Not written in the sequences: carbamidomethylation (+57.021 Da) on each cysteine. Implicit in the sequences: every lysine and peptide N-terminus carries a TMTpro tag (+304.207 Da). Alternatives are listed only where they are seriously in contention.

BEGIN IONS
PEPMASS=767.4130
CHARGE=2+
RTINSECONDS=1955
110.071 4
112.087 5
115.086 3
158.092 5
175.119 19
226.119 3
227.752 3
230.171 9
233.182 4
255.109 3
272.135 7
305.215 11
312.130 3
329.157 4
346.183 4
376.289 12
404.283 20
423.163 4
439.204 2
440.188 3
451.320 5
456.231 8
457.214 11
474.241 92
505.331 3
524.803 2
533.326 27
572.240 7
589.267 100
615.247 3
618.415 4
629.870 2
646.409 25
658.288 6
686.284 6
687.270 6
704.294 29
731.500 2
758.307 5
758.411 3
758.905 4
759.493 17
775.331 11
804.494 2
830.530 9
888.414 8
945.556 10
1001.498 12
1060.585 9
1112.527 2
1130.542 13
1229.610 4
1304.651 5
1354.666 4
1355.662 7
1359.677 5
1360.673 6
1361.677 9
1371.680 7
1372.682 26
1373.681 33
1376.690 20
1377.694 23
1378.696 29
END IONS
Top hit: VEIIAN(deam)DQGNR 0.65; VEILAN(deam)DQGNR 0.35
Mass alone cannot separate the I and L versions.
Measured neutral mass: 1532.811 Da
Explained peaks (first sequence):
m/z 112.087: imm. R-NH3
m/z 158.092: y1-NH3
m/z 175.119: y1
m/z 272.135: y2-NH3
m/z 305.215: intact tag
m/z 329.157: y3-NH3
m/z 346.183: y3
m/z 376.289: a1
m/z 404.283: b1
m/z 456.231: y4-H2O
m/z 457.214: y4-NH3
m/z 474.241: y4
m/z 505.331: a2
m/z 533.326: b2
m/z 572.240: y5-NH3
m/z 589.267: y5
m/z 618.415: a3
m/z 646.409: b3
m/z 686.284: y6-H2O
m/z 687.270: y6-NH3
m/z 704.294: y6
m/z 731.500: a4
m/z 758.307: y7-NH3
m/z 758.411: precursor-H2O²⁺
m/z 758.905: precursor-NH3²⁺
m/z 759.493: b4
m/z 775.331: y7
m/z 830.530: b5
m/z 888.414: y8
m/z 945.556: b6
m/z 1001.498: y9
m/z 1060.585: b7
m/z 1112.527: y10-H2O
m/z 1130.542: y10

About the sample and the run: The specimen is from Homo sapiens. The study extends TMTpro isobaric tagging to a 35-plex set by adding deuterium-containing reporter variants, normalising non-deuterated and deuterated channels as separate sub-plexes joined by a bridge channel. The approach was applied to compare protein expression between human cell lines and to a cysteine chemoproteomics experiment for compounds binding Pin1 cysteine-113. Experimental condition: material: cells. Proteins were subjected to digestion with trypsin. Frag. method: HCD.